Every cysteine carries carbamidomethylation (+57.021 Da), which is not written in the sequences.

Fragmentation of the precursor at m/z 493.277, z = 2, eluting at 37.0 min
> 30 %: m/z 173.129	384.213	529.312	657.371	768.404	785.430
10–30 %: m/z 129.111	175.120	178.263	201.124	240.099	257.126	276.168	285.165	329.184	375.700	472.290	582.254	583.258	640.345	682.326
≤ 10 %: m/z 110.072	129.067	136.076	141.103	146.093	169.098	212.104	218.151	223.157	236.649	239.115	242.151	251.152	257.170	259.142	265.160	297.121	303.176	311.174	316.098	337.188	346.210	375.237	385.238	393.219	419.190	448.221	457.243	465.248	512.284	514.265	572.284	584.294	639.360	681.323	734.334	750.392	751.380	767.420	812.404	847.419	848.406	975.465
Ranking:
1) SLQQGPVTR, probability 99%
Modifications: none
Molecular formula: C41H72N14O14
Share of listed intensity explained: 74%
Bonds covered: 7 of 8
Organism: Rhizobium etli
Order taken from the database: S1-L2
Identified fragments:
mz,ion
173.129,a2
529.312,y5
657.371,y6
785.430,y7
384.213,y7-H2O²⁺
768.404,y7-NH3
201.124,b2
276.168,y2
472.290,y4
175.120,y1
640.345,y6-NH3
329.184,b3
257.126,internal QQ
265.160,y5²⁺
639.360,y6-H2O
393.219,y7²⁺
236.649,y4²⁺
767.420,y7-H2O
242.151,internal LQ
375.237,y3
512.284,y5-NH3
457.243,b4
259.142,y2-NH3
311.174,b3-H2O
514.265,b5

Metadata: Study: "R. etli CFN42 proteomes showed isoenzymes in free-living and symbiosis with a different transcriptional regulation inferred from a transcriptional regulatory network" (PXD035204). In terms of species, the sample is from Rhizobium etli CFN 42. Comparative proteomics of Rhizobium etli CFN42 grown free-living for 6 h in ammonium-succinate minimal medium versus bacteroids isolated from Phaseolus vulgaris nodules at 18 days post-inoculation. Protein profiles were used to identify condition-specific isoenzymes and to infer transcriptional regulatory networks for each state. Experimental condition: strain: CFN42; material: bacteroids from root nodules; setting: symbiosis with Phaseolus vulgaris; time: 18 days post-inoculation. Proteins were cut into peptides with trypsin. Spectra were acquired by HCD fragmentation; the instrument was LTQ.